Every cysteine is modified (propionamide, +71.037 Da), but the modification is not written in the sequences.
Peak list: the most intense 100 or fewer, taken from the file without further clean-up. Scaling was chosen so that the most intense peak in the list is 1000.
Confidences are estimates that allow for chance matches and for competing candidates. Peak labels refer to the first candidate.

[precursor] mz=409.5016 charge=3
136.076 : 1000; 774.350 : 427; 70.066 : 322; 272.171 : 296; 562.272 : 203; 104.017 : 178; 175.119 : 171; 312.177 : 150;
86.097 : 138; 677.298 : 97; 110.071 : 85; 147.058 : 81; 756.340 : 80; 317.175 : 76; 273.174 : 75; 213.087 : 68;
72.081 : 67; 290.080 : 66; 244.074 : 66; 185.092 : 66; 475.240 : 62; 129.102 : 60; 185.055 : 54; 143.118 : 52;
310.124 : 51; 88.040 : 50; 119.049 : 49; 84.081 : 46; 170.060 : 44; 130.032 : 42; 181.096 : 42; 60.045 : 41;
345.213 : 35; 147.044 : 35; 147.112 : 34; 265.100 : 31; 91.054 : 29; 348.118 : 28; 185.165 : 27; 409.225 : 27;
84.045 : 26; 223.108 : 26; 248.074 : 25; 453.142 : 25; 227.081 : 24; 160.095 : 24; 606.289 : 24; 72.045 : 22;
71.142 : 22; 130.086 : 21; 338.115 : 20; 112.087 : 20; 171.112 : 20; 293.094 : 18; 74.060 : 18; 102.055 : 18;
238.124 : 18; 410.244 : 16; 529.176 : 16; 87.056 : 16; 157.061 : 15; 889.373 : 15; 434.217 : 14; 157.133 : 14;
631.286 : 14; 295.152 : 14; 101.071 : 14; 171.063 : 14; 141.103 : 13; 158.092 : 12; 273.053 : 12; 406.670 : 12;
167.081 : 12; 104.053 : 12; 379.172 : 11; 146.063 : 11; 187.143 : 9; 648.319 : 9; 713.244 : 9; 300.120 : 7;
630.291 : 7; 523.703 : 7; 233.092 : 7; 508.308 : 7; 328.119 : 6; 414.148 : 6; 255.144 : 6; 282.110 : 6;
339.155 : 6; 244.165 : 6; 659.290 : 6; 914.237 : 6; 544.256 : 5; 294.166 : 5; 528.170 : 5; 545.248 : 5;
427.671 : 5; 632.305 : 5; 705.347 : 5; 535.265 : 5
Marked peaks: 60.05 is imm(S), 70.07 is imm(P), 88.04 is imm(D), 110.07 is imm(H), 112.09 is imm(R-NH3), 136.08 is imm(Y), 158.09 is y1-NH3, 175.12 is y1, 185.09 is internal-DP-CO, 213.09 is internal-DP, 238.12 is y3^2, 282.11 is internal-PDS-H2O, 290.08 is internal-CD, 294.17 is y2-H2O, 295.15 is y2-NH3, 300.12 is internal-PDS, 310.12 is a2, 312.18 is y2, 338.12 is b2, 339.16 is y5^2, 453.14 is b3, 475.24 is y3, 523.70 is y8-NH3^2, 544.26 is y4-H2O, 545.25 is y4-NH3, 562.27 is y4, 659.29 is y5-H2O, 677.30 is y5, 756.34 is y6-H2O, 774.35 is y6, 889.37 is y7
Proposed peptide: YCDPDSYHR
How sure: 0.99
Could also be: none close
Mods: only the fixed ones | Calculated monoisotopic mass: 1225.4822 Da | Cleavages seen: 7 of 8 | Protein: Splicing factor U2AF 65 kDa subunit (U2AF2, P26368) | Position in protein: 463-471 | Measured neutral mass: 1225.483 Da | Order not shown by the fragments: Y1-C2

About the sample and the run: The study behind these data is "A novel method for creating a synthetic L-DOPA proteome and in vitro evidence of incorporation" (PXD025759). Derived from Homo sapiens. Conditions of this sample: strain: SH-SY5Y; material: cell lysate tryptic digest (pooled, untreated cells); treatment: none (unconverted control digest); dose: none. The digest was prepared with trypsin. Recorded on Q Exactive.